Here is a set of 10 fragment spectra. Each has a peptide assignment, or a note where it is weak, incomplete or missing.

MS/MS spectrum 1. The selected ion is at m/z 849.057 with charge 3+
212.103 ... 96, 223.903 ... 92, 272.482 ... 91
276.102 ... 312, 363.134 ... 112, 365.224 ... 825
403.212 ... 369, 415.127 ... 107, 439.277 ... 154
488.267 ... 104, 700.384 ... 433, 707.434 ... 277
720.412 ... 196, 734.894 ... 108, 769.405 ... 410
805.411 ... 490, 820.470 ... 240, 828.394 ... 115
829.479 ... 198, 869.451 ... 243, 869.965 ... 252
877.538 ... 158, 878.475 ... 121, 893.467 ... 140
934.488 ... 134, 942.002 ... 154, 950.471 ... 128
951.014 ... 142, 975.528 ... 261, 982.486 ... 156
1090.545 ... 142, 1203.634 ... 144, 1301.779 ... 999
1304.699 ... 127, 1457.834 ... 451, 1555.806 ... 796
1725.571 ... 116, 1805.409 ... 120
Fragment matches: y3+ (365.224); y6+ (805.411); y6++ (403.212); y8+ (975.528); y8++ (488.267); y9+ (1090.545); y10+ (1203.634); y12++ (700.384); b3+ (276.102); b4+ (363.134); y6-H3PO4+ (707.434); y8-H3PO4+ (877.538); y8-H3PO4++ (439.277); y12-H3PO4+ (1301.779); y13-H3PO4++ (734.894); y14-H3PO4+ (1555.806); y16-H3PO4++ (878.475); y17-H2O++ (982.486); b3-CH4SO+ (212.103)
What it could be:
- AGM[+15.9949]SSNQSISS[+79.9663]PVLDAVPR[+6.0201]T[+79.9663]PSR[+6.0201]: 0.95
Elemental formula: C85[13C]12H167N31O42P2S; Calculated mass: 2544.1483 Da; Bond coverage: 8 of 22; Measured neutral mass: 2544.149 Da

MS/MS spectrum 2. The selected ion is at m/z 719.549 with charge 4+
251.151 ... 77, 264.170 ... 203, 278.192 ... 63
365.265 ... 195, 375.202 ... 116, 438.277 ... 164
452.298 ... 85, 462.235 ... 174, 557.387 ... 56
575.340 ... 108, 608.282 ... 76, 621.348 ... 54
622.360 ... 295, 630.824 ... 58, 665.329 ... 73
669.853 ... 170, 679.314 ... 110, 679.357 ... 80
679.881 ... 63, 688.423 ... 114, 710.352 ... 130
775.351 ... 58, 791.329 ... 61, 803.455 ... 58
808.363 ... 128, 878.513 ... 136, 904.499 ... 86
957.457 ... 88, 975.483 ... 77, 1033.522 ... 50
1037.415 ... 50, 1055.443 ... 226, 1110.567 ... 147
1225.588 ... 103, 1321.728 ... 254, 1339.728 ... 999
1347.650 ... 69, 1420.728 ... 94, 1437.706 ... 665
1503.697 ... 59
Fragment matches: y4+ (438.277); y5+ (575.340); y6+ (688.423); y7+ (803.455); y8+ (904.499); b2+ (251.151); b5+ (608.282); b6+ (679.314); b7+ (808.363); y12-H3PO4++ (630.824); y13-H3PO4+ (1347.650); b7-NH3+ (791.329); b9-NH3+ (1037.415)
What it could be:
- LHNENAEMDSDSSSS[+79.9663]GTETDLHGSLR[+6.0201]: 0.40
- LHNENAEMDSDSSSSGT[+79.9663]ETDLHGSLR[+6.0201]: 0.20
- LHNENAEMDSDSSS[+79.9663]SGTETDLHGSLR[+6.0201]: 0.05
- LHNENAEMDS[+79.9663]DSSSSGTETDLHGSLR[+6.0201]: 0.05
The peaks do not settle the modification site.
Measured neutral mass: 2874.167 Da

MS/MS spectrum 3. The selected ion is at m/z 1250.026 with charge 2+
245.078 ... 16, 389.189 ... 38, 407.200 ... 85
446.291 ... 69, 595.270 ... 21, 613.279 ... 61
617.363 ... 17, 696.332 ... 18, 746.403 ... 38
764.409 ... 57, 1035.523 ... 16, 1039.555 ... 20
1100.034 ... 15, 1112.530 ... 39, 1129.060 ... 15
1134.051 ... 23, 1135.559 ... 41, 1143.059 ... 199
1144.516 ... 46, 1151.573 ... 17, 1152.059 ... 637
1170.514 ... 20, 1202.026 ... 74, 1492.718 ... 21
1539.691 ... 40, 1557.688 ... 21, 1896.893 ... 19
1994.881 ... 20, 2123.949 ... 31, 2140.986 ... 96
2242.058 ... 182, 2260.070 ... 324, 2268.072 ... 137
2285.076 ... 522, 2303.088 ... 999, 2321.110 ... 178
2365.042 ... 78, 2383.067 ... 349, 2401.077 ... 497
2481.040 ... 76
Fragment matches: y5+ (764.409); b3+ (407.200); y4-H2O+ (617.363); y5-H2O+ (746.403); y12-H3PO4+ (1492.718); y16-H3PO4+ (1994.881); b3-H2O+ (389.189); b5-H3PO4+ (613.279)
What it could be:
- ER[+6.0201]DHS[+79.9663]PTPSVFNS[+79.9663]DEER[+6.0201]YR[+6.0201]: 0.20
- ER[+6.0201]DHS[+79.9663]PT[+79.9663]PSVFNSDEER[+6.0201]YR[+6.0201]: 0.15
- ER[+6.0201]DHS[+79.9663]PTPS[+79.9663]VFNSDEER[+6.0201]YR[+6.0201]: 0.15
- ER[+6.0201]DHSPT[+79.9663]PSVFNS[+79.9663]DEER[+6.0201]YR[+6.0201]: 0.05
The peaks do not settle the modification site.
Measured neutral mass: 2498.037 Da

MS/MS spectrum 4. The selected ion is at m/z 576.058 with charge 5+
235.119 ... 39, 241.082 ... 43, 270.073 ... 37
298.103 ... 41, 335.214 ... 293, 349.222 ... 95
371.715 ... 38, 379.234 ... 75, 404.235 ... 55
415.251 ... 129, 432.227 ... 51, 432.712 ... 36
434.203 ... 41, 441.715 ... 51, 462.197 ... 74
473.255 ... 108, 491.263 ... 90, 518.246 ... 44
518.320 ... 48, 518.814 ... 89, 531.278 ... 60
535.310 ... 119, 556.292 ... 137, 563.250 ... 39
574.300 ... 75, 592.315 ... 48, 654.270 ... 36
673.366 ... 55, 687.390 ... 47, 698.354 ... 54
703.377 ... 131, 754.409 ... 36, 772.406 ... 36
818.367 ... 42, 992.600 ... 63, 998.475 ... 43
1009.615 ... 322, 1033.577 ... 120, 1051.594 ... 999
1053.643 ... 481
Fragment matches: y3+ (415.251); y7+ (754.409); y9+ (998.475); b2-H2O+ (241.082); b3-H2O+ (298.103)
What it could be:
- EEGAQTLEEDR[+6.0201]AQT[+79.9663]PHEDGGPQPHR[+6.0201]: 0.45
- EEGAQT[+79.9663]LEEDR[+6.0201]AQTPHEDGGPQPHR[+6.0201]: 0.10
The peaks do not settle the modification site.
Measured neutral mass: 2875.254 Da

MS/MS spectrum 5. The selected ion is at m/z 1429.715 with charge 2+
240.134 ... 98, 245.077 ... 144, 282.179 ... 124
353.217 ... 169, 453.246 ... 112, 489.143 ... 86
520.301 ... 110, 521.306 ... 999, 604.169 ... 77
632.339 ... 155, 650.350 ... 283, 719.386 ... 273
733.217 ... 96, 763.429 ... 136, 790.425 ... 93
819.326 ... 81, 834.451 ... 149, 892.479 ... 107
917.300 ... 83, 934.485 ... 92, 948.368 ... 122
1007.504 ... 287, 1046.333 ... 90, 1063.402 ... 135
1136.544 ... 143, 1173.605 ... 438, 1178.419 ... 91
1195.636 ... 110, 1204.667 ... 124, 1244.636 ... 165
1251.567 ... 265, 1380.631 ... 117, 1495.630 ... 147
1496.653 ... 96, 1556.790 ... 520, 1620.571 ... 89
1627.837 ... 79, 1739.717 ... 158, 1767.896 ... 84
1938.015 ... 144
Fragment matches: y7+ (719.386); y8+ (790.425); y10+ (934.485); y13+ (1173.605); y14+ (1244.636); y18+ (1556.790); y19+ (1627.837); y21-H3PO4+ (1767.896); y23-H3PO4+ (1938.015); y29-H3PO4++ (1195.636); b4-H2O+ (353.217); b6-H2O+ (521.306); b15-H3PO4+ (1204.667); int(AAP) (240.134); int(PAGGAV) (453.246)
What it could be:
- LASVPAGGAVAVS[+79.9663]AAPGSAAPAAGSAPAAAEEK[+4.0251]: 0.45
- LAS[+79.9663]VPAGGAVAVSAAPGSAAPAAGSAPAAAEEK[+4.0251]: 0.40
The peaks do not settle the modification site.
Measured neutral mass: 2857.415 Da

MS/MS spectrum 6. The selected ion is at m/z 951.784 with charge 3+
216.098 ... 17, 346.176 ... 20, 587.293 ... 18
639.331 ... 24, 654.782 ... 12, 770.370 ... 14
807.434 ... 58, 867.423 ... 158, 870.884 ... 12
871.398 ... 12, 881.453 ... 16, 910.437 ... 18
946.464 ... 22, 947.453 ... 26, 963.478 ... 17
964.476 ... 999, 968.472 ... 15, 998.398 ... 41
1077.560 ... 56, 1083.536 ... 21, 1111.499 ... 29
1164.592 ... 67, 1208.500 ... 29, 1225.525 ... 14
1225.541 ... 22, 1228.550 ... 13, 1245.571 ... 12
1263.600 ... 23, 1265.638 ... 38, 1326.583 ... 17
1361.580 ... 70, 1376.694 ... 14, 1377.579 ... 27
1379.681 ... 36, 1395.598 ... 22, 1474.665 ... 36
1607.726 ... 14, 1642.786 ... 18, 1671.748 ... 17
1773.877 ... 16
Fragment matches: y5+ (639.331); y6+ (770.370); y7+ (867.423); y8+ (964.476); y9+ (1077.560); y10+ (1164.592); y11+ (1265.638); y12+ (1379.681); y22++ (1245.571); b8+ (881.453); b12+ (1361.580); b13+ (1474.665); y8-H2O+ (946.464); y8-NH3+ (947.453); b3-H2O+ (346.176); b11-H2O+ (1228.550); b12-H3PO4+ (1263.600); b13-H3PO4+ (1376.694); b15-H2O+ (1671.748); int(NT) (216.098)
What it could be:
- LSYPPHSVS[+79.9663]PTDINTSLPPMSSFHR[+6.0201]: 0.55
- LSYPPHSVSPT[+79.9663]DINTSLPPMSSFHR[+6.0201]: 0.35
The peaks do not settle the modification site.
Measured neutral mass: 2852.330 Da

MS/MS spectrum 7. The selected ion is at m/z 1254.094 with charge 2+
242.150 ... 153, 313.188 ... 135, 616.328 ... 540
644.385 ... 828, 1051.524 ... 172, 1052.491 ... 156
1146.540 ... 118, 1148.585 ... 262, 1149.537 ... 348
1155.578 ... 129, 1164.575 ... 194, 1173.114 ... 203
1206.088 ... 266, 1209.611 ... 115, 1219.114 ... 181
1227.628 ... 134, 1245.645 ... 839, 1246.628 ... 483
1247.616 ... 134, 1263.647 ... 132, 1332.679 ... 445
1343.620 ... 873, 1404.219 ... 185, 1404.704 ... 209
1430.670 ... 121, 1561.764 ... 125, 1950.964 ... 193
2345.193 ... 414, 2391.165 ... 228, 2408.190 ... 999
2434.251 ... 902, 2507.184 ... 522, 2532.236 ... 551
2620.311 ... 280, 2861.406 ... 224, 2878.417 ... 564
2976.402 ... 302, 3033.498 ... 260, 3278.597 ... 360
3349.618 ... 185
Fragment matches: y5+ (616.328); y9+ (1052.491); y10+ (1149.537); y12+ (1343.620); y13+ (1430.670); b11+ (1164.575); y10-H3PO4+ (1051.524); y11-H3PO4+ (1148.585); y12-H3PO4+ (1245.645); y13-H3PO4+ (1332.679); y19-H3PO4+ (1950.964); b11-H2O+ (1146.540)
What it could be:
- IPM[+15.9949]TPTSSFVSPPPPTAS[+79.9663]PHSNR[+6.0201]: 0.85
Elemental formula: C100[13C]6H166N29O37PS; Calculated mass: 2506.1659 Da; Bond coverage: 5 of 22; Measured neutral mass: 2506.173 Da

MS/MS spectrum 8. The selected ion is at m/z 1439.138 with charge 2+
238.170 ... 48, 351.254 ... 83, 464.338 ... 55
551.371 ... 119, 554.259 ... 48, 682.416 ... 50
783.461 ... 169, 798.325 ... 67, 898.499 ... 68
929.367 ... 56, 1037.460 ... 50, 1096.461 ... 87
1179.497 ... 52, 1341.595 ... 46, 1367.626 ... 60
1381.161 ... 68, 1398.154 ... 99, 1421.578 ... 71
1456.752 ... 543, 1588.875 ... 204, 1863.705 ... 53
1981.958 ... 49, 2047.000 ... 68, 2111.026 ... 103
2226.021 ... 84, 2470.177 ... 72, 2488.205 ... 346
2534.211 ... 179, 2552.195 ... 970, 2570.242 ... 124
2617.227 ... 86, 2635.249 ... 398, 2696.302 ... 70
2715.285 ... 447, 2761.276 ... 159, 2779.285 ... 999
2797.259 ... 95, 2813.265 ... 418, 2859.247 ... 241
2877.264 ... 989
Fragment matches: y2+ (238.170); y3+ (351.254); y4+ (464.338); y5+ (551.371); y6+ (682.416); y7+ (783.461); y8+ (898.499); y14+ (1456.752); y15+ (1588.875); y18+ (1981.958); y19+ (2111.026); y20+ (2226.021); y23+ (2552.195); y23-CH4SO+ (2488.205); y23-H2O+ (2534.211); y24-H2O+ (2635.249); b6-H3PO4+ (554.259); b8-H3PO4+ (798.325); b9-H3PO4+ (929.367); b17-NH3+ (1863.705); p+ (2877.264)
What it could be:
- S[+79.9663]GTPTQDEMM[+15.9949]DK[+4.0251]PTSSSVDTMSLLSK[+4.0251]: 0.70
- SGT[+79.9663]PTQDEMM[+15.9949]DK[+4.0251]PTSSSVDTMSLLSK[+4.0251]: 0.20
- S[+79.9663]GTPTQDEM[+15.9949]MDK[+4.0251]PTSSSVDTMSLLSK[+4.0251]: 0.05
The peaks do not settle the modification site.
Measured neutral mass: 2876.261 Da

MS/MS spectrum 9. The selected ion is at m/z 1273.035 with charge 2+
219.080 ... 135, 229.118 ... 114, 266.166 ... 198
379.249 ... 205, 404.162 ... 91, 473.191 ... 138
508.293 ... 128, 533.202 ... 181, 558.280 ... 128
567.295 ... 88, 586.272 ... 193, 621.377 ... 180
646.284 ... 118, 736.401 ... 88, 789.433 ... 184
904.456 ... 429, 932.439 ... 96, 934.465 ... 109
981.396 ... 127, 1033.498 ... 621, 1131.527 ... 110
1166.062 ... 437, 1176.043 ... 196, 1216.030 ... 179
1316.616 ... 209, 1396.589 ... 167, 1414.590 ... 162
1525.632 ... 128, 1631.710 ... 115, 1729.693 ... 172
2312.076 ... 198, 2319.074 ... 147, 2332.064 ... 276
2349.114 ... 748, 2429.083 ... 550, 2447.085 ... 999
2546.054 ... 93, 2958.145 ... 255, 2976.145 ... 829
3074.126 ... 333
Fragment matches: y2+ (266.166); y3+ (379.249); y4+ (508.293); y5+ (621.377); y6+ (736.401); b2+ (229.118); b4+ (473.191); b5+ (586.272); b7+ (789.433); b8+ (904.456); b9+ (1033.498); y8-H3PO4+ (934.465); y12-H3PO4+ (1414.590); y15-H3PO4+ (1729.693); a5+ (558.280)
What it could be:
- VEEDLK[+4.0251]ADEPS[+79.9663]SEES[+79.9663]DLEIDK[+4.0251]: 0.50
- VEEDLK[+4.0251]ADEPSS[+79.9663]EES[+79.9663]DLEIDK[+4.0251]: 0.35
- VEEDLK[+4.0251]ADEPS[+79.9663]S[+79.9663]EESDLEIDK[+4.0251]: 0.15
The peaks do not settle the modification site.
Measured neutral mass: 2544.055 Da

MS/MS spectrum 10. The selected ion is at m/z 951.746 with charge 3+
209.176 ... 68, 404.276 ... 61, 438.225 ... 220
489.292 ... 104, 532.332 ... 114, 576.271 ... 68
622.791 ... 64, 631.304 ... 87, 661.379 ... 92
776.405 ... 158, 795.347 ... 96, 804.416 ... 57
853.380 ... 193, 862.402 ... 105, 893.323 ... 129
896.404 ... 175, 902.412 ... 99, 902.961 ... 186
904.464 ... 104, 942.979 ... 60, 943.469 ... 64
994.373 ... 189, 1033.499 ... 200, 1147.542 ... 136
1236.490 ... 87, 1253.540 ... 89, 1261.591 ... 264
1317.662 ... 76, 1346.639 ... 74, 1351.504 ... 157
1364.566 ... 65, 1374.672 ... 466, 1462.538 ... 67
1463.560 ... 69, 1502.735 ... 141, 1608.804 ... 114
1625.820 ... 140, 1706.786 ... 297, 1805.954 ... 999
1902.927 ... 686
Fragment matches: y3+ (438.225); y7+ (893.323); y8+ (994.373); y10+ (1236.490); y11+ (1351.504); b3+ (404.276); b4+ (532.332); b5+ (661.379); b6+ (776.405); b7+ (904.464); b8+ (1033.499); b9+ (1147.542); b10+ (1261.591); b10++ (631.304); b11+ (1374.672); b12+ (1502.735); y7-H3PO4+ (795.347); y8-H3PO4+ (896.404); y11-H3PO4+ (1253.540); y12-NH3+ (1462.538); b10-NH3++ (622.791)
What it could be:
- R[+6.0201]QLQEDQENNLQDNQTSNSS[+79.9663]PC[+57.0215]R[+6.0201]: 0.75
- R[+6.0201]QLQEDQENNLQDNQTSNS[+79.9663]SPC[+57.0215]R[+6.0201]: 0.20
- R[+6.0201]QLQEDQENNLQDNQTS[+79.9663]NSSPC[+57.0215]R[+6.0201]: 0.05
The peaks do not settle the modification site.
Measured neutral mass: 2852.216 Da

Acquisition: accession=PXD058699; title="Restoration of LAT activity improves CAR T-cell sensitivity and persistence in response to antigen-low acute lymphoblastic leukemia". The sample derives from Homo sapiens. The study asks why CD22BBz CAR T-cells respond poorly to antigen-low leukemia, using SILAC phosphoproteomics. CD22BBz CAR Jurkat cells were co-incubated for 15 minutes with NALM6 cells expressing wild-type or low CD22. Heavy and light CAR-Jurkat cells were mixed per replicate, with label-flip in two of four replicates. The digest was prepared with trypsin. The mass spectrometer used for acquisition was Q Exactive HF-X. Processing: isotope clusters collapsed and converted to charge 1; other peaks left as measured.